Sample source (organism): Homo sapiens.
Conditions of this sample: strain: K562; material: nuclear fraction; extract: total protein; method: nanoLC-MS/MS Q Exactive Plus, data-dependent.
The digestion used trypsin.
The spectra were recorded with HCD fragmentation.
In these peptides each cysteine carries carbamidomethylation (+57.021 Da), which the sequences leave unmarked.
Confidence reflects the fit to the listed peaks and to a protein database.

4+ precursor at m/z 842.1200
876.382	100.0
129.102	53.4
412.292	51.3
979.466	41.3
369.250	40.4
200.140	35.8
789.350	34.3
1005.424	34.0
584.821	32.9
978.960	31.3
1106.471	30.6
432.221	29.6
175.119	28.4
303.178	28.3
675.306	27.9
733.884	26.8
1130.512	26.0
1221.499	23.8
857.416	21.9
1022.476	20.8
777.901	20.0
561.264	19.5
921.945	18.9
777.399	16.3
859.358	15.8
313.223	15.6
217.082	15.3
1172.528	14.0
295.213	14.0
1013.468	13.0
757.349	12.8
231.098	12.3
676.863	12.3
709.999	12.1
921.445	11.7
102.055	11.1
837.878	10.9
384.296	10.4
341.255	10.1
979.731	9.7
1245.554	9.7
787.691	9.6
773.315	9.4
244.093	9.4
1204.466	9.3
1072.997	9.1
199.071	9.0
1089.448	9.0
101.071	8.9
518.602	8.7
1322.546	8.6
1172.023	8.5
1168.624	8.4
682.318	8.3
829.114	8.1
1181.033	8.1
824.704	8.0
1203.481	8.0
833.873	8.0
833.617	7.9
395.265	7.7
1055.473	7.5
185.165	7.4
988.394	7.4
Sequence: AKLVPSEREASPSNSCQDSTDTESNNEEQR [0.90]
Elemental formula: C131H213N43O59S | Calculated monoisotopic mass: 3364.4709 Da | Explained intensity: 83% | Source protein: DNA-binding protein Ikaros (IKZF1, Q13422) | Position in protein: 379-408 | Species: Homo sapiens | Residues whose order the peaks leave open: A1-K2, P5-S11, P12-S13
Matched peaks: 101.071 (imm. Q), 102.055 (imm. E), 175.119 (y1), 199.071 (int. SE-H2O), 200.140 (b2), 217.082 (int. SE), 231.098 (int. TE), 244.093 (int. QD), 295.213 (b3-H2O), 303.178 (y2), 313.223 (b3), 341.255 (int. KLV), 384.296 (a4), 395.265 (b4-NH3), 412.292 (b4), 432.221 (y3), 518.602 (b15(3+)), 561.264 (y4), 584.821 (b11(2+)), 675.306 (y5), 676.863 (b13(2+)), 733.884 (b14(2+)), 777.399 (b15(2+)), 777.901 (b15(2+) isotope), 787.691 (b22(3+)), 789.350 (y6), 857.416 (b16(2+)), 859.358 (y7-NH3), 876.382 (y7), 921.445 (b17(2+)), 921.945 (b17(2+) isotope), 978.960 (b18(2+)), 979.466 (b18(2+) isotope), 988.394 (y8-NH3), 1005.424 (y8), 1013.468 (b19-H2O(2+)), 1022.476 (b19(2+)), 1072.997 (b20(2+)), 1089.448 (y9-NH3), 1106.471 (y9), 1130.512 (b21(2+)), 1168.624 (b11), 1172.023 (b22-H2O(2+)), 1172.528 (b22-NH3(2+)), 1181.033 (b22(2+)), 1203.481 (y10-H2O), 1204.466 (y10-NH3), 1221.499 (y10), 1245.554 (b23(2+)), 1322.546 (y11)